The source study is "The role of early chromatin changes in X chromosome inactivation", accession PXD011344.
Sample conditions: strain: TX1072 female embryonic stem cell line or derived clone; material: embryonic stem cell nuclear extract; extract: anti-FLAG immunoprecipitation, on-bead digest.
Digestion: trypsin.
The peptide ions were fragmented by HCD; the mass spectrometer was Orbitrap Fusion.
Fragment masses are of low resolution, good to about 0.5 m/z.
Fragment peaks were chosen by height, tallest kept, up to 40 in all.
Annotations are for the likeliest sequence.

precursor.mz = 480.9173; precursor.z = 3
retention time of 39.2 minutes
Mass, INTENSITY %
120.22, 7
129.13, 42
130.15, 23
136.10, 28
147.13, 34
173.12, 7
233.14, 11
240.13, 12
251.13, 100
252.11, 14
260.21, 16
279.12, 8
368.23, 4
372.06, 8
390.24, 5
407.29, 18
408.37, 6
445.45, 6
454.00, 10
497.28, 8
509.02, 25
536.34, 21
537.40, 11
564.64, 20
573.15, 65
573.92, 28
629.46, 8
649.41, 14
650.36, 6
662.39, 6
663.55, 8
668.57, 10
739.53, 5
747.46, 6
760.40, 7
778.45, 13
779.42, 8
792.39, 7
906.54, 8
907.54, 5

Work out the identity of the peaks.
y1 +K = 147.13; y2 +L = 260.21; y3 +F = 407.29; y4 +E = 536.34; y5 +I = 649.41; y6 +E = 778.45; y7 +K = 906.54; y7(2+) = 454.00; y10(2+) +YQQ = 663.55; b2 +DY = 279.12; b6 = 792.39; y1-18 = 129.13; y6-18 = 760.40; a2 = 251.13; y8-18(2+) or b8-18(2+) = 509.02; imm. F = 120.22; imm. Y = 136.10; y3 13C = 408.37; y5 13C = 650.36; y6 13C = 779.42; y7 13C = 907.54

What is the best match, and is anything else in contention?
{"DYQQKEIEFLK": "99%"}

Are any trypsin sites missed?
n = 1; after K5.